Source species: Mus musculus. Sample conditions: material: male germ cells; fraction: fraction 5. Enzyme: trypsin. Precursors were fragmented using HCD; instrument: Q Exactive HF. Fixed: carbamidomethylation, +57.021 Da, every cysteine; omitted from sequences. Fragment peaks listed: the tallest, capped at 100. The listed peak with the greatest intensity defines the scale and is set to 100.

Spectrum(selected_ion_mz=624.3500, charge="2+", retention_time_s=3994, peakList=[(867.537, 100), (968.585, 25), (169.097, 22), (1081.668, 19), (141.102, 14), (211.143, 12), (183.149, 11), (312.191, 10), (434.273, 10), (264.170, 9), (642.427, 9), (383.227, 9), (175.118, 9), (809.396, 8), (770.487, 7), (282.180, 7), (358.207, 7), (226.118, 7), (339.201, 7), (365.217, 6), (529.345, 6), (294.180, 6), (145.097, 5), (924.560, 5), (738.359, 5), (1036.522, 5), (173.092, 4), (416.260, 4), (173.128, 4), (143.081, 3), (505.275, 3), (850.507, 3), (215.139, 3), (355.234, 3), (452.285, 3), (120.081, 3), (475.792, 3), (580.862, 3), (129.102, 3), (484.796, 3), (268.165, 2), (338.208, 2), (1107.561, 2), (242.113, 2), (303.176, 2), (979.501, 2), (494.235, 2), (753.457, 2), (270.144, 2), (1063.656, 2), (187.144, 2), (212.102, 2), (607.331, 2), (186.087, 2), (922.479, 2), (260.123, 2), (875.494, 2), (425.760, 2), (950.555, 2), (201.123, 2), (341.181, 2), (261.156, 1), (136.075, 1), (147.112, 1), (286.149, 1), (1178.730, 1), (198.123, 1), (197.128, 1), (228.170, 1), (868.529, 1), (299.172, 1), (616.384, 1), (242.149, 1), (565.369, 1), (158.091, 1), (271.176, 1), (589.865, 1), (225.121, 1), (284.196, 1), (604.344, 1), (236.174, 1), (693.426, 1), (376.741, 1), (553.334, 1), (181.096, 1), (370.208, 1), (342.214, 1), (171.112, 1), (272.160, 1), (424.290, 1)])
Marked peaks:
147.11,y1
261.16,y2
358.21,y3
505.28,y4
604.34,y5
875.49,y8
173.09,b2
260.12,b3
129.10,y1-H2O
341.18,y3-NH3
242.11,b3-H2O
145.10,a2
120.08,imm(F)
Hits:
* TASLSALVFPNK 90%
Modified residues: none
Theoretical neutral mass: 1246.6921 Da
Share of listed intensity explained: 8%
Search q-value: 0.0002
Species: Mus musculus